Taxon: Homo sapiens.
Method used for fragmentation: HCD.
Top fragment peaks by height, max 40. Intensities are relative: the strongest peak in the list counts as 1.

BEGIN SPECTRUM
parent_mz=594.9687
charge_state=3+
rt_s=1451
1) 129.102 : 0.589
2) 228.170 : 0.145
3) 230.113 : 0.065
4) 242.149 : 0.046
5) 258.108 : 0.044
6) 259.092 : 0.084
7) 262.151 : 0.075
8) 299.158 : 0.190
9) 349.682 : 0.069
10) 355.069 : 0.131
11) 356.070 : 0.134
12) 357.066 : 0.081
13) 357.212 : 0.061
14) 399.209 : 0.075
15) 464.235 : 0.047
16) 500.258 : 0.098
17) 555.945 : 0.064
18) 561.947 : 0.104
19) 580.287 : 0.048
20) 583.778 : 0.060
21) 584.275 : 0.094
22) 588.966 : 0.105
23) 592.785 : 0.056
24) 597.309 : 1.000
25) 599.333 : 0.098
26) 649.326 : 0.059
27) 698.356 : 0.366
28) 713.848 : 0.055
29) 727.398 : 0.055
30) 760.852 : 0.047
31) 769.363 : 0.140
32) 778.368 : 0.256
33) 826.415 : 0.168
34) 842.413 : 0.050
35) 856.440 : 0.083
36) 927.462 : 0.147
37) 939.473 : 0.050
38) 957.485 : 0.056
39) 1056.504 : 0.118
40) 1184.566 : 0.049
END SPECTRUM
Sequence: VKEEIQETQTPTHSR
Confidence: 0.99
Alternatives: none close
Formula: C74H123N23O28
Intensity explained: 80%
Taxon: Homo sapiens
Residues the ladder does not order: S14-R15
Matched peaks: 228.17 (b2); 230.11 (int. TQ); 242.15 (int. IQ); 258.11 (int. QE); 259.09 (int. EE); 262.15 (y2); 299.16 (y5^2+); 349.68 (y6^2+); 357.21 (b3); 399.21 (y3); 464.24 (y8^2+); 500.26 (y4); 561.95 (y14^3+); 580.29 (y5-17); 583.78 (y10-18^2+); 584.28 (y10-17^2+); 588.97 (p-18^3+); 592.79 (y10^2+); 597.31 (y5); 599.33 (b5); 649.33 (y11^2+); 698.36 (y6); 713.85 (y12^2+); 727.40 (b6); 769.36 (y13-18^2+); 778.37 (y13^2+); 826.42 (y7); 842.41 (y14^2+); 856.44 (b7); 927.46 (y8); 939.47 (b8-18); 957.49 (b8); 1056.50 (y9); 1184.57 (y10)